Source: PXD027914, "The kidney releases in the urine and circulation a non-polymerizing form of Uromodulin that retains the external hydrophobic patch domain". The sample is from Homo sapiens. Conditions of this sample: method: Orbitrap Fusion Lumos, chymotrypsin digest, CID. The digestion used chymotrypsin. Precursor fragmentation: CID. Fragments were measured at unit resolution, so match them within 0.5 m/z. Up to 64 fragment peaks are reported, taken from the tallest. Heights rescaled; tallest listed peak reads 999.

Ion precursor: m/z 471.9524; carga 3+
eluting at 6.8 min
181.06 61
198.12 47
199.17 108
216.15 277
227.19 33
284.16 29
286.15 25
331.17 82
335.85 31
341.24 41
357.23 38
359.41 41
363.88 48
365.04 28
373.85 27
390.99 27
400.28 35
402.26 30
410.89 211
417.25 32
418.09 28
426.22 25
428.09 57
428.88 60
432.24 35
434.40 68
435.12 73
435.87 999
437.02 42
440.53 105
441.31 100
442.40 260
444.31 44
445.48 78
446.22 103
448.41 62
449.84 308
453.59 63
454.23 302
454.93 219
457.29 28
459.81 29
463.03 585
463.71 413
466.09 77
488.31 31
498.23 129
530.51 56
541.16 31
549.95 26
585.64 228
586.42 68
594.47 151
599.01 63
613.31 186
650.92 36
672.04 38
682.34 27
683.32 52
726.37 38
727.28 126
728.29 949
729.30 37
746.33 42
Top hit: LIQKKDEAAAKKA, 0.99
Elemental formula: C62H112N18O19 | Calculated mass: 1412.8351 Da | Precursor mass error: +0.2 ppm | Intensity explained: 17% | Cleavages seen: 5 of 12 | Protein match: Solute carrier family 2, facilitated glucose transporter member 5 (SLC2A5, P22732) | Stretches of unproven order: Q3-D6, E7-A8, A10-K12
Explained peaks: 199.17 [a2], 227.19 [b2], 417.25 [y4], 442.40 [b12^3], 454.93 [b8-H2O^2], 463.71 [b8^2], 488.31 [y5], 594.47 [y11^2 or b5-NH3], 726.37 [b6]